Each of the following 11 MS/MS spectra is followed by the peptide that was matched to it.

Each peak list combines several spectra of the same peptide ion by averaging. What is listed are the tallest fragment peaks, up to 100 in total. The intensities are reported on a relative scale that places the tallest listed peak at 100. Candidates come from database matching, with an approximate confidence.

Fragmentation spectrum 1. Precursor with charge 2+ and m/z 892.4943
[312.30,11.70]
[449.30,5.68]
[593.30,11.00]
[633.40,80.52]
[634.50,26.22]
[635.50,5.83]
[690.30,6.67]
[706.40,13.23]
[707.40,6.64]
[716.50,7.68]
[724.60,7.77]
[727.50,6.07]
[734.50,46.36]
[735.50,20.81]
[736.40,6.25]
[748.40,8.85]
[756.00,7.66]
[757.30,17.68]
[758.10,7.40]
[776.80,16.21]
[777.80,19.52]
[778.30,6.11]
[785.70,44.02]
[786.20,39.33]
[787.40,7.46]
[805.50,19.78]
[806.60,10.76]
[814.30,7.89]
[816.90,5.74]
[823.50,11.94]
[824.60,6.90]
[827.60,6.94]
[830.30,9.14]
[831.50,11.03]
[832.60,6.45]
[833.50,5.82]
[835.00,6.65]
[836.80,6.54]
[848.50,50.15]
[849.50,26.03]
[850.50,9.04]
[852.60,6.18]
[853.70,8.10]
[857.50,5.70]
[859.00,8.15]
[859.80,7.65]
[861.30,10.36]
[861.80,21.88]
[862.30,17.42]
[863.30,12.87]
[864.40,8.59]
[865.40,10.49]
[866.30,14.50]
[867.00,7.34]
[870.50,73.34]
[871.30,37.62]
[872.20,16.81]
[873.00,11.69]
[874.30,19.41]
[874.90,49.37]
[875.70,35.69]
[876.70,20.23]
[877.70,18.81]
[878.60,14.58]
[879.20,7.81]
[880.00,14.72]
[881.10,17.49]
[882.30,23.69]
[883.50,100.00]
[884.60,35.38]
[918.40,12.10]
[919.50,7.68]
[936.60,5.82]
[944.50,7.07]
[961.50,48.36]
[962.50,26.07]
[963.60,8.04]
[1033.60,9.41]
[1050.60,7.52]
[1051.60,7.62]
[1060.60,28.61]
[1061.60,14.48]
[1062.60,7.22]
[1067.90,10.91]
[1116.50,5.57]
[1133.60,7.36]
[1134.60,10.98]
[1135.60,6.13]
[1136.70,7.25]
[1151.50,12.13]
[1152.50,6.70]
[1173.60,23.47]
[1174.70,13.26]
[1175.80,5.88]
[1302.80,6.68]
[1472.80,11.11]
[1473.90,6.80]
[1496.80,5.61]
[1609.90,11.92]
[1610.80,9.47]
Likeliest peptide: TLGPLELVLNTPSHHR
P(correct): 99%
Intensity explained: 47%
Backbone bonds with an ion: 11 of 15
Organism: Rattus norvegicus
Annotation: y2 (312.30); y3 (449.30); b6-H2O (593.30); y5 (633.40); y5 M+1 (634.50); b7-H2O (706.40); y6-H2O (716.50); b7 (724.60); y6 (734.50); y6 M+1 (735.50); y14(2+) (785.70); b8-H2O (805.50); b8-H2O M+1 (806.60); b8 (823.50); b8 M+1 (824.60); y7-NH3 (831.50); y7-NH3 M+1 (832.60); y7 (848.50); y7 M+1 (849.50); precursor-H2O(2+) (883.50); b9 (936.60); y8-NH3 (944.50); y8 (961.50); y8 M+1 (962.50); b10-NH3 (1033.60); b10 (1050.60); y9 (1060.60); y9 M+1 (1061.60); b11-NH3 (1134.60); b11-NH3 M+1 (1135.60); y10 (1173.60); y10 M+1 (1174.70); y11 (1302.80); b14 (1472.80); b14 M+1 (1473.90); b15 (1609.90); b15 M+1 (1610.80)

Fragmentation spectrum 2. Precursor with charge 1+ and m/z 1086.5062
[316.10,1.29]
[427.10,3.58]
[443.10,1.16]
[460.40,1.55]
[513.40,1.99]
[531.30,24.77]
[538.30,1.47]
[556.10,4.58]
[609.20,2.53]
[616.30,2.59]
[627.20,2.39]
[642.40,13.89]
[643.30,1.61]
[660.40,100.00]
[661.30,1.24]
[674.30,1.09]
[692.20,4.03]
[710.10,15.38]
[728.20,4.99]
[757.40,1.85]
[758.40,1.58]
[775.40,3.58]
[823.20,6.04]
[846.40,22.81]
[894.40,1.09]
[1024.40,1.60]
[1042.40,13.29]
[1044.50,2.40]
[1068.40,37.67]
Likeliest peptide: Q(-17.03)EADEATLAR
P(correct): 99%
Intensity explained: 80%
Backbone bonds with an ion: 5 of 9
Organism: Rattus norvegicus
Annotation: y5 (531.30); b6-H2O (609.20); b6 (627.20); y6-H2O (642.40); y6 (660.40); y6 M+1 (661.30); b7-H2O (710.10); y7 (775.40); y8 (846.40); precursor-H2O (1068.40)

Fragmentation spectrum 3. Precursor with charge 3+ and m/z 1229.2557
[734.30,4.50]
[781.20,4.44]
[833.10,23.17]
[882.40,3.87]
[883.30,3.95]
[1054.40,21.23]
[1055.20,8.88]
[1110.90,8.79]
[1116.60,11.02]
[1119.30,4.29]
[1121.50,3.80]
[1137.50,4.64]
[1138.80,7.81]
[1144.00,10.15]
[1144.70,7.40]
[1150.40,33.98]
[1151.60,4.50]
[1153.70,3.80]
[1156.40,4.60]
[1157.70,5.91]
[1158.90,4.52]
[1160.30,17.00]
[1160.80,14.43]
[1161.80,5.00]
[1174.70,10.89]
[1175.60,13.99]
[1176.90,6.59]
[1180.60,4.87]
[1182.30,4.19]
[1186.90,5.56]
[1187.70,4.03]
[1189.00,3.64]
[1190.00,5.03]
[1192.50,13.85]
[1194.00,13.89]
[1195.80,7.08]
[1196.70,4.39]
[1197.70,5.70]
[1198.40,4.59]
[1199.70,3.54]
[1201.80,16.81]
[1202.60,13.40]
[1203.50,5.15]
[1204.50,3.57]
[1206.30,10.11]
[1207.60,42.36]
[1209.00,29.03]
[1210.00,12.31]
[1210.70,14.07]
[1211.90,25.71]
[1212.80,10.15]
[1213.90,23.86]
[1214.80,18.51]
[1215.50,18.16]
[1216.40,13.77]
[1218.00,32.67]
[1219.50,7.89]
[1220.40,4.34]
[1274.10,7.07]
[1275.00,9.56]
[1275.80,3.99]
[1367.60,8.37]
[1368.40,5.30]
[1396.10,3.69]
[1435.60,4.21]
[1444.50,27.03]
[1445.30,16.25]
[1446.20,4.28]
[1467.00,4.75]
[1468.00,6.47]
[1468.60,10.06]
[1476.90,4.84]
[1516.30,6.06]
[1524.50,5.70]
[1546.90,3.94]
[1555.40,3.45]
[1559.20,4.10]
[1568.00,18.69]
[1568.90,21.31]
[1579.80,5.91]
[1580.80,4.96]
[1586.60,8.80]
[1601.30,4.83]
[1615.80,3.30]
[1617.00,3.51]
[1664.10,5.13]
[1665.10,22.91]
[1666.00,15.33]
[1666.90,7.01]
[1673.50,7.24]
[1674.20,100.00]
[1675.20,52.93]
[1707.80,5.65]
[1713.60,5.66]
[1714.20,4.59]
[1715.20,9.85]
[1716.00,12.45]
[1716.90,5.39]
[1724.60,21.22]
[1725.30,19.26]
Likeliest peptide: THTPDSC(+57.02)PGWLDVLPFVVPHRPTNVESC(+57.02)PENK
P(correct): 99%
Intensity explained: 28%
Backbone bonds with an ion: 10 of 31
Organism: Rattus norvegicus
Annotation: y6 (734.30); y14(2+) (833.10); y18(2+) (1054.40); y19(2+) (1110.90); y29(3+) (1116.60); b10-H2O (1121.50); y20(2+) (1160.30); y21(2+) (1218.00); b12 (1367.60); b12 M+1 (1368.40); y25(2+) (1444.50); b26(2+) (1476.90); y27(2+) (1568.00); b14 (1579.80); b14 M+1 (1580.80); y29(2+) (1674.20); y30(2+) (1724.60)

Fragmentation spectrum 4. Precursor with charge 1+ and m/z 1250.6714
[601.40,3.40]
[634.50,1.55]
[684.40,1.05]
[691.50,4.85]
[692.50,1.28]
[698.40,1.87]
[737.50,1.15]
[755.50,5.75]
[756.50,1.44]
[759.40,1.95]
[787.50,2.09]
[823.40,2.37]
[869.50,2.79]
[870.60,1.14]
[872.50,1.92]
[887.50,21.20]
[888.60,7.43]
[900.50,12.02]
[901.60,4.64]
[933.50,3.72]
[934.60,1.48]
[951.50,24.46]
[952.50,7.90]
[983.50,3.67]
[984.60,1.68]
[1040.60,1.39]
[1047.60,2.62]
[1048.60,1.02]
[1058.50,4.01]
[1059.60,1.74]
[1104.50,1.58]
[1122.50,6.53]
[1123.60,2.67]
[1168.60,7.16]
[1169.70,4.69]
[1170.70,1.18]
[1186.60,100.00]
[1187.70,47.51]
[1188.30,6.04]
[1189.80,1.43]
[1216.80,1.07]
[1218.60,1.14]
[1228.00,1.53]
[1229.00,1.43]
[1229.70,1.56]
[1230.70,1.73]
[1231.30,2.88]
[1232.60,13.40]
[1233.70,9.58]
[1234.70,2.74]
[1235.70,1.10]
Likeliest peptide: WLPVGPHIM(+15.99)GK
P(correct): 99%
Intensity explained: 19%
Backbone bonds with an ion: 3 of 10
Organism: Rattus norvegicus
Annotation: y5 (601.40); b8 (900.50); b8 M+1 (901.60); y9 (951.50); y9 M+1 (952.50); precursor-H2O (1232.60)

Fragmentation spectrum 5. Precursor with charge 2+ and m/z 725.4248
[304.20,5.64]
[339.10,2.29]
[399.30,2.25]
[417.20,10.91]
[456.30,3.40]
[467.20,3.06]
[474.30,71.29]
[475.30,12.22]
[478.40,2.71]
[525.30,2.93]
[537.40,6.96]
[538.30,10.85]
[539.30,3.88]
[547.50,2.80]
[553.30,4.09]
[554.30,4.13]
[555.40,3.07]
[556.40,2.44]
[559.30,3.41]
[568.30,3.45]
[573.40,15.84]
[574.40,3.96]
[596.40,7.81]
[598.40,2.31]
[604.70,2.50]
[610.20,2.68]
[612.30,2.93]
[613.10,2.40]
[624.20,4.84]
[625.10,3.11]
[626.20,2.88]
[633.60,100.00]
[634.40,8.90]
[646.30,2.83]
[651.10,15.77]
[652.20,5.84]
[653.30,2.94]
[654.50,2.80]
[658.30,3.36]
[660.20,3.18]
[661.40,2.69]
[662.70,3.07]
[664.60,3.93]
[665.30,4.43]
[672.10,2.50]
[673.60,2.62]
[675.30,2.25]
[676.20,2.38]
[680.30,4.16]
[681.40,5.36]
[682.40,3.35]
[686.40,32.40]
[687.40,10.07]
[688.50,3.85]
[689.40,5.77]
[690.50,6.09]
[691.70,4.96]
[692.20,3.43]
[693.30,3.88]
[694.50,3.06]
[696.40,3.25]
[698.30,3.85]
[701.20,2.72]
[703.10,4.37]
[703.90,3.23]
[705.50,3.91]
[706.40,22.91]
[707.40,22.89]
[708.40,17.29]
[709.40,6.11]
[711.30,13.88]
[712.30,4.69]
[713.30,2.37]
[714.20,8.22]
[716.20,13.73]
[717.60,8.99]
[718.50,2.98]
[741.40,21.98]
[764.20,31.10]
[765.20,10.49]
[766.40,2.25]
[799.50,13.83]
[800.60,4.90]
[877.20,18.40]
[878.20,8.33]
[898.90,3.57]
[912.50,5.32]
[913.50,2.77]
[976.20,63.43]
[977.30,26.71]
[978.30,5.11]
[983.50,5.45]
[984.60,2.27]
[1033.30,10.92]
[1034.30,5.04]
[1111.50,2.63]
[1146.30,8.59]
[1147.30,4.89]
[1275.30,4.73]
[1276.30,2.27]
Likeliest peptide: Q(-17.03)AGVQALILVGLER
P(correct): 99%
Intensity explained: 48%
Backbone bonds with an ion: 8 of 13
Annotation: b4 (339.10); y3 (417.20); b5 (467.20); y4 (474.30); y4 M+1 (475.30); b6 (538.30); b6 M+1 (539.30); y5 (573.40); y5 M+1 (574.40); b7 (651.10); b7 M+1 (652.20); y6 (686.40); y6 M+1 (687.40); precursor-H2O(2+) (716.20); b8 (764.20); b8 M+1 (765.20); y7 (799.50); y7 M+1 (800.60); b9 (877.20); b9 M+1 (878.20); y8 (912.50); y8 M+1 (913.50); b10 (976.20); b10 M+1 (977.30); y9 (983.50); y9 M+1 (984.60); b11 (1033.30); b11 M+1 (1034.30); y10 (1111.50)

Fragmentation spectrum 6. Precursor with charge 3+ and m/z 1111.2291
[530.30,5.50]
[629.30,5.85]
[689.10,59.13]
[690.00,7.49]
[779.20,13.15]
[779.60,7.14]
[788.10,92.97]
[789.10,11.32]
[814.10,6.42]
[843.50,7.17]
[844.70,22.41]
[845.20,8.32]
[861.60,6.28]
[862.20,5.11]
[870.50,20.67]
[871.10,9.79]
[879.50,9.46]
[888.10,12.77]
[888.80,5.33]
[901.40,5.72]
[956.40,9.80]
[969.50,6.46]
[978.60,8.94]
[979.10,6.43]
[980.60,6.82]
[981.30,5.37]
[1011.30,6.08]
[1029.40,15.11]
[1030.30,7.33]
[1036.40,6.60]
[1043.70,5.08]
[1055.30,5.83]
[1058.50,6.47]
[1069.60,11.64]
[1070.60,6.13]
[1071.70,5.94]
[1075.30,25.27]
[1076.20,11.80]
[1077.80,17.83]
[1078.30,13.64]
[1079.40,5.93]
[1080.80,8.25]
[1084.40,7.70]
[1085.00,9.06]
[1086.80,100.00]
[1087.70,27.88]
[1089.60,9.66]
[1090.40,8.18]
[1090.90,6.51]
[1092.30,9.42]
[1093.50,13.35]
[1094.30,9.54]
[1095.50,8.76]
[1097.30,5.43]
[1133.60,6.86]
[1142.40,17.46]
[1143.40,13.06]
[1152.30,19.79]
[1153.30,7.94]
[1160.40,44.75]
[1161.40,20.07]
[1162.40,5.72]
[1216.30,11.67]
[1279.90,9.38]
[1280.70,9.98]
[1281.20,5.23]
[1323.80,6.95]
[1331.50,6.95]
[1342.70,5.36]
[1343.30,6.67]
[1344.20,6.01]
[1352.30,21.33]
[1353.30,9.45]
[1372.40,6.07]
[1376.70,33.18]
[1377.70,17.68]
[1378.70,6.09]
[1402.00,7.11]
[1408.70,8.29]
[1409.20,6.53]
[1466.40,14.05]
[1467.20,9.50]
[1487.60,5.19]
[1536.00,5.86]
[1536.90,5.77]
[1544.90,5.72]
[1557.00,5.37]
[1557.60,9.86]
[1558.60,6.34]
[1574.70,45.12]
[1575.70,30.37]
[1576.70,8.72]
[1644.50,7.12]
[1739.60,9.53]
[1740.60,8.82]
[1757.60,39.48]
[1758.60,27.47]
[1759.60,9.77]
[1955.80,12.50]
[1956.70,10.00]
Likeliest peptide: VDSVDLGSQQMPDGQSLPTPPIILAELGNDPK
P(correct): 99%
Intensity explained: 64%
Backbone bonds with an ion: 18 of 31
Organism: Rattus norvegicus
Annotation: y5 (530.30); b6 (629.30); y13(2+) (689.10); y15(2+) (788.10); y16(2+) (844.70); b17-H2O(2+) (870.50); y17(2+) (888.10); b9 (901.40); y9 (956.40); b19-H2O(2+) (969.50); b19(2+) (978.60); y19(2+) (980.60); b10-H2O (1011.30); b10 (1029.40); b10 M+1 (1030.30); y10 (1069.60); y10 M+1 (1070.60); b21(2+) (1075.30); y21(2+) (1086.80); b11-H2O (1142.40); y22(2+) (1152.30); b11 (1160.40); b11 M+1 (1161.40); y23(2+) (1216.30); b25(2+) (1280.70); y25(2+) (1323.80); y26(2+) (1352.30); b13 (1372.40); y13 (1376.70); y13 M+1 (1377.70); y27(2+) (1408.70); y28(2+) (1466.40); b30(2+) (1544.90); b15 (1557.60); b15 M+1 (1558.60); y15 (1574.70); y15 M+1 (1575.70); b16 (1644.50); b17 (1757.60); b17 M+1 (1758.60); b19 (1955.80); b19 M+1 (1956.70)

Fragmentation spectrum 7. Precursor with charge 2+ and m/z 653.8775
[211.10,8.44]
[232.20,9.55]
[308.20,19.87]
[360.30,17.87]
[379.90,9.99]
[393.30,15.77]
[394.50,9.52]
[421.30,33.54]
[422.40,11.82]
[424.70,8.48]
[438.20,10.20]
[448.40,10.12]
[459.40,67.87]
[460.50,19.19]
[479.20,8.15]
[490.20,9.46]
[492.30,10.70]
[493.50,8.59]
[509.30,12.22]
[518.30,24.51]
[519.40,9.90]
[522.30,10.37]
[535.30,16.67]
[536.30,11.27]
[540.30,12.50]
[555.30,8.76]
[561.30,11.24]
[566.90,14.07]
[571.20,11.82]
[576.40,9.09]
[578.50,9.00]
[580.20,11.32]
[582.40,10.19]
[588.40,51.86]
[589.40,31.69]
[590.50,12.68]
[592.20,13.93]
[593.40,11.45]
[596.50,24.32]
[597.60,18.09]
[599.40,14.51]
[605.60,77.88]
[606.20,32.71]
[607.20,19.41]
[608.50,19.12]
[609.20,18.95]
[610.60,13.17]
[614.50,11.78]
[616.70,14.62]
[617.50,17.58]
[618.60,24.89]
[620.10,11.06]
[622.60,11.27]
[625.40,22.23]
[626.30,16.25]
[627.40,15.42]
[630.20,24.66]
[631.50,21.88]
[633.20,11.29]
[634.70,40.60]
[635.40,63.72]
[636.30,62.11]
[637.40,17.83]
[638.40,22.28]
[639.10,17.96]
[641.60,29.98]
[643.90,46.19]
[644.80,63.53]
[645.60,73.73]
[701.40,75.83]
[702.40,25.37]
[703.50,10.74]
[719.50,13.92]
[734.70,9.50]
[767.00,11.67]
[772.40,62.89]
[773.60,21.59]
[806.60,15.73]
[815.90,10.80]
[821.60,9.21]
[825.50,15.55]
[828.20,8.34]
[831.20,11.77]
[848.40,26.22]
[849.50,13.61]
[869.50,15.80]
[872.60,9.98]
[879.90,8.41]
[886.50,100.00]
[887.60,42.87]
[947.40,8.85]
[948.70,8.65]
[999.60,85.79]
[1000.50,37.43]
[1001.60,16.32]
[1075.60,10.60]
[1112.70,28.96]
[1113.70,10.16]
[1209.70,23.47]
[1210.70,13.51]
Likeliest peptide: PPILNALEVQGR
P(correct): 99%
Intensity explained: 44%
Backbone bonds with an ion: 10 of 11
Organism: Rattus norvegicus
Annotation: y2 (232.20); b3 (308.20); y3 (360.30); a4 (393.30); b4 (421.30); b4 M+1 (422.40); y4 (459.40); y4 M+1 (460.50); b5-NH3 (518.30); b5-NH3 M+1 (519.40); b5 (535.30); y5 (588.40); y11(2+) (605.60); precursor-H2O(2+) (644.80); y6 (701.40); b7 (719.50); y7 (772.40); y7 M+1 (773.60); y8-NH3 (869.50); y8 (886.50); y8 M+1 (887.60); y9 (999.60); y9 M+1 (1000.50); b10 (1075.60); y10 (1112.70); y10 M+1 (1113.70); y11 (1209.70); y11 M+1 (1210.70)

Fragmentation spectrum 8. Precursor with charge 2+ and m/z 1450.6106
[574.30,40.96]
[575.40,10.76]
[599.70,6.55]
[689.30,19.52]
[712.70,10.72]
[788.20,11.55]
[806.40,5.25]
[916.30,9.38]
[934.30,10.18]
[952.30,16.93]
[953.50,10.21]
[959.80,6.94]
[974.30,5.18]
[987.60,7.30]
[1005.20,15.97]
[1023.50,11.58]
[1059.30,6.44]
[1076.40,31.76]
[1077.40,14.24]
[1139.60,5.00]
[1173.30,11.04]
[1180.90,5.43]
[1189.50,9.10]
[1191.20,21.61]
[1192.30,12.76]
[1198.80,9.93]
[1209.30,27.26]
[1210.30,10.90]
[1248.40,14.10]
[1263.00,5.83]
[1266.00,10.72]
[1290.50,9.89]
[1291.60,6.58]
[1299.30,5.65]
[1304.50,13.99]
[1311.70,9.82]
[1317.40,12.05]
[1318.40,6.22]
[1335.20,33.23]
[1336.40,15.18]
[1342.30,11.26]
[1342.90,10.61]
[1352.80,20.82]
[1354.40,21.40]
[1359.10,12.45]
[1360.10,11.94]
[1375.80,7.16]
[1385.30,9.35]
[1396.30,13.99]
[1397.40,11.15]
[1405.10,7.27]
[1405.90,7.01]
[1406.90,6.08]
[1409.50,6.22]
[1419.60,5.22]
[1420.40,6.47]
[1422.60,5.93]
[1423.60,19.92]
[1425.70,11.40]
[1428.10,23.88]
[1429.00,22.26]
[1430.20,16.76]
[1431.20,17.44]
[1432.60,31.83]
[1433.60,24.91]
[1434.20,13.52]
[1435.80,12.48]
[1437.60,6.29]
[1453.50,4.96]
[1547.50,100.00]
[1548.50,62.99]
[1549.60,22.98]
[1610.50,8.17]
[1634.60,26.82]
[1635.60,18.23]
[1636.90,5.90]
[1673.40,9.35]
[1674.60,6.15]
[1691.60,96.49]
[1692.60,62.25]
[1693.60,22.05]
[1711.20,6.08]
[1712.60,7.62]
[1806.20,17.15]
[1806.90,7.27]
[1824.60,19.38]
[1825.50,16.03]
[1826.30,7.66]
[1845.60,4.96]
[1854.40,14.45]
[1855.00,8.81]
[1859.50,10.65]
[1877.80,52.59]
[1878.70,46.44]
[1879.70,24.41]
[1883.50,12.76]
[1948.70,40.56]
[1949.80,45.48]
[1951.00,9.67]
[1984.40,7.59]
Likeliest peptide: SEC(+57.02)C(+57.02)SSLGAAWGSPC(+57.02)TIC(+57.02)QVDPIC(+57.02)GK
P(correct): 99%
Intensity explained: 56%
Backbone bonds with an ion: 12 of 25
Annotation: y5 (574.30); y5 M+1 (575.40); y6 (689.30); y7 (788.20); y8 (916.30); b9-H2O (934.30); b9 (952.30); b10-H2O (1005.20); b10 (1023.50); y9-NH3 (1059.30); y9 (1076.40); y9 M+1 (1077.40); y10 (1189.50); b11-H2O (1191.20); b11-H2O M+1 (1192.30); b11 (1209.30); b11 M+1 (1210.30); b12-H2O (1248.40); y11 (1290.50); y11 M+1 (1291.60); a14 (1422.60); y12-H2O or b14-H2O (1432.60); y13 (1547.50); y13 M+1 (1548.50); b15 (1610.50); y14 (1634.60); y14 M+1 (1635.60); y15 (1691.60); y15 M+1 (1692.60); b17 (1824.60); b17 M+1 (1825.50); y16 (1877.80); y16 M+1 (1878.70); y17 (1948.70); y17 M+1 (1949.80)

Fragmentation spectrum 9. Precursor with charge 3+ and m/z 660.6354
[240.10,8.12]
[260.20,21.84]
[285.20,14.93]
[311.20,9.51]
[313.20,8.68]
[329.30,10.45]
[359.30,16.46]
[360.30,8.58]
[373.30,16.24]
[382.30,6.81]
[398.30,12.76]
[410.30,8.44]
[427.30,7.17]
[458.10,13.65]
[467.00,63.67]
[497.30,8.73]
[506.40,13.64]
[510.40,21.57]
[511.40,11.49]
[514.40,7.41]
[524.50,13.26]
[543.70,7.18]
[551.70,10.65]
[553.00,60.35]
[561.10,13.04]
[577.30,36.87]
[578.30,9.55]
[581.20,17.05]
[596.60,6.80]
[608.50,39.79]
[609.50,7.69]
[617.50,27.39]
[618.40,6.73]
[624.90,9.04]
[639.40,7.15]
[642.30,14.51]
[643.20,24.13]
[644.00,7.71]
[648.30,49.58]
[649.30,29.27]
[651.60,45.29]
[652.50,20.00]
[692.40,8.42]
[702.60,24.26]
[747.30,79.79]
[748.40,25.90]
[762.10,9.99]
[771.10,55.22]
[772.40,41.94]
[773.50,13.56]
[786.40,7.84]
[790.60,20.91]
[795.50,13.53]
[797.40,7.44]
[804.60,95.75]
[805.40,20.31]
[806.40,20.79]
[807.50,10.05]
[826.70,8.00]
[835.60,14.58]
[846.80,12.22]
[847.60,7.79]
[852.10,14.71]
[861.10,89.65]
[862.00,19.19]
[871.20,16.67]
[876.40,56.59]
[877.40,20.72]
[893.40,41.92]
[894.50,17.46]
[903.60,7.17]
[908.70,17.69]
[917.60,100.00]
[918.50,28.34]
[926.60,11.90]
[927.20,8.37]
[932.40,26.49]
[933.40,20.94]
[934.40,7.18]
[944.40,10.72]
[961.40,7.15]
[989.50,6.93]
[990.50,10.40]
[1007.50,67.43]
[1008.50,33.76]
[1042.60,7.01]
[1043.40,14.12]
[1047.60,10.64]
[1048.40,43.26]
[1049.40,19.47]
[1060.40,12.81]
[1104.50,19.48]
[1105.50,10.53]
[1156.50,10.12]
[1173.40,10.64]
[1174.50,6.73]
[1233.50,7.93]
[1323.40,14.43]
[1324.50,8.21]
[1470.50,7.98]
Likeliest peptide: Q(-17.03)QAEHAVEGDC(+57.02)DFHILK
P(correct): 99%
Intensity explained: 57%
Backbone bonds with an ion: 15 of 16
Organism: Rattus norvegicus
Annotation: b2 (240.10); y2 (260.20); b3 (311.20); y5(2+) (329.30); y3 (373.30); b9(2+) or y7(2+) (467.00); y4 (510.40); y13(3+) (514.40); y8(2+) or b10(2+) (524.50); y9-H2O(2+) (543.70); y9(2+) (553.00); b5 (577.30); b5 M+1 (578.30); y15(3+) (581.20); y10(2+) (617.50); y5-H2O (639.40); b6 (648.30); y12(2+) (702.60); b7 (747.30); b7 M+1 (748.40); y13(2+) (771.10); y6 (772.40); y6 M+1 (773.50); b14-H2O(2+) (795.50); b14(2+) (804.60); y14(2+) (835.60); b15(2+) (861.10); y15(2+) (871.20); b8 (876.40); b8 M+1 (877.40); b16(2+) (917.60); y7 (932.40); y8 (1047.60); b10 (1048.40); b10 M+1 (1049.40); y9 (1104.50); y9 M+1 (1105.50); y10 (1233.50); b12 (1323.40); b12 M+1 (1324.50); b13 (1470.50)

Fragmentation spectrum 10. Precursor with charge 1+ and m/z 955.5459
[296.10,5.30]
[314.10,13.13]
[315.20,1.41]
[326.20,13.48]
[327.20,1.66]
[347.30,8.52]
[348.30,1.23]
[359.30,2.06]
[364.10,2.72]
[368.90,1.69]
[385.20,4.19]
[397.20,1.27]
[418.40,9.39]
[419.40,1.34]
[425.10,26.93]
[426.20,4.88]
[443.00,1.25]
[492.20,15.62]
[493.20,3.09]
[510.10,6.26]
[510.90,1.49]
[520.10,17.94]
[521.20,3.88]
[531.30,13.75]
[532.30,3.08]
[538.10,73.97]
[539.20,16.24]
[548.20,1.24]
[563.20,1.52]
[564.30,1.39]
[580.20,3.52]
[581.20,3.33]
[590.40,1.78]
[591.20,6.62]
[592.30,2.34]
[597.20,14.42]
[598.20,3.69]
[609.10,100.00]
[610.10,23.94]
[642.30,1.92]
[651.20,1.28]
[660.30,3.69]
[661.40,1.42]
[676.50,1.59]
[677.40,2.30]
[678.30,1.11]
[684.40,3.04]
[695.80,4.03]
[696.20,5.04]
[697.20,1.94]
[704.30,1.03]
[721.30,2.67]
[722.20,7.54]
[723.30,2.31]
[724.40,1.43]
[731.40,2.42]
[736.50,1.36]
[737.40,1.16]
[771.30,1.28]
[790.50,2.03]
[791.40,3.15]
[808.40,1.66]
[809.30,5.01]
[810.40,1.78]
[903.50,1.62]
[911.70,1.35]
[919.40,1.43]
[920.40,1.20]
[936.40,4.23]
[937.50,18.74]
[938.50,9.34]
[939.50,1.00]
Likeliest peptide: Q(-17.03)LAELAISK
P(correct): 99%
Intensity explained: 60%
Backbone bonds with an ion: 3 of 8
Organism: Rattus norvegicus
Annotation: y3 (347.30); b4 (425.10); b4 M+1 (426.20); b5-H2O (520.10); b5-H2O M+1 (521.20); y5 (531.30); y5 M+1 (532.30); b5 (538.10); b5 M+1 (539.20); b6 (609.10); b6 M+1 (610.10); precursor-H2O (937.50)

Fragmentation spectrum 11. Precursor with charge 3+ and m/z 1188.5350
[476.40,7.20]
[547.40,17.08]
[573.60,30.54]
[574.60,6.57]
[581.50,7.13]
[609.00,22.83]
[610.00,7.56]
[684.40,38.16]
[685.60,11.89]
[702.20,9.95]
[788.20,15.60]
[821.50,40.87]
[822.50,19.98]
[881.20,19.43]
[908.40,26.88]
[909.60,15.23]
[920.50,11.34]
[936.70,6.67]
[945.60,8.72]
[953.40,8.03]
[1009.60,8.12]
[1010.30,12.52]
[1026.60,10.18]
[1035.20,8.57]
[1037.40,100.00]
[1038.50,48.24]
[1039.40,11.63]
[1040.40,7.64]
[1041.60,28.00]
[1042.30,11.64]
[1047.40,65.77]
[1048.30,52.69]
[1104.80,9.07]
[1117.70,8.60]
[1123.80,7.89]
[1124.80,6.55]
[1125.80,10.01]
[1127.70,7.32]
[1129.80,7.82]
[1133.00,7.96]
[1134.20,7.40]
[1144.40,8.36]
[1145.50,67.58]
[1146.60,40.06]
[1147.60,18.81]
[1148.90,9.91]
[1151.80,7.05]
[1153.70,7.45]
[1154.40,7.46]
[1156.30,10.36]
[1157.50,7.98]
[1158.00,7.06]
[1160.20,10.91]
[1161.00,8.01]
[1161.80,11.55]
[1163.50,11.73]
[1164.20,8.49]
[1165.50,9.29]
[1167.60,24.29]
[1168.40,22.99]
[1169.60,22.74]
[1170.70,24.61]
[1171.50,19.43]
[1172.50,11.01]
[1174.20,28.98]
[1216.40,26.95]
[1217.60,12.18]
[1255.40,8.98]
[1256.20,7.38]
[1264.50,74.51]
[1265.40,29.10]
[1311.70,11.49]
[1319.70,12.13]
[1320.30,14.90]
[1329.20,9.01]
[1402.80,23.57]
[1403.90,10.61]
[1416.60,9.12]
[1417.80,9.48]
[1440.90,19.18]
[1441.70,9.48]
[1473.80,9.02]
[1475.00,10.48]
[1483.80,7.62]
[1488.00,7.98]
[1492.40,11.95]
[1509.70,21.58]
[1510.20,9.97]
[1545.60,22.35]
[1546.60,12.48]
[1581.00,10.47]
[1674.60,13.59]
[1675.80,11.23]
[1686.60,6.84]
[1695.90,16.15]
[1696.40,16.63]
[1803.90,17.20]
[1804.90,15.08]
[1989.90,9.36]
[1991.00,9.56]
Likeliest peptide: Q(-17.03)TPDRPTEEPGPQEEEGETAGEAPQVHHAATER
P(correct): 99%
Intensity explained: 56%
Backbone bonds with an ion: 19 of 32
Annotation: y4 (476.40); y5 (547.40); y10(2+) (573.60); y11(2+) (609.00); y6 (684.40); y6 M+1 (685.60); y7 (821.50); y7 M+1 (822.50); y17(2+) (881.20); b8 (908.40); b8 M+1 (909.60); y8 (920.50); y18(2+) (945.60); y19(2+) (1010.30); b9 (1037.40); b9 M+1 (1038.50); y29(3+) (1047.40); y10-H2O (1127.70); y10 (1145.50); y10 M+1 (1146.60); y32(3+) (1151.80); a11 (1163.50); b22-H2O(2+) (1165.50); y11 (1216.40); y11 M+1 (1217.60); y24(2+) (1264.50); y25-H2O(2+) (1319.70); y13 (1402.80); y13 M+1 (1403.90); b13 (1416.60); b27(2+) (1440.90); y14 (1473.80); y28(2+) (1492.40); b14 (1545.60); b14 M+1 (1546.60); b15 (1674.60); b16 (1803.90); b16 M+1 (1804.90); b18 (1989.90); b18 M+1 (1991.00)

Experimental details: The material is from Rattus norvegicus. Peptides were fragmented with CID. Fragments were measured at unit resolution, so match them within 0.5 m/z.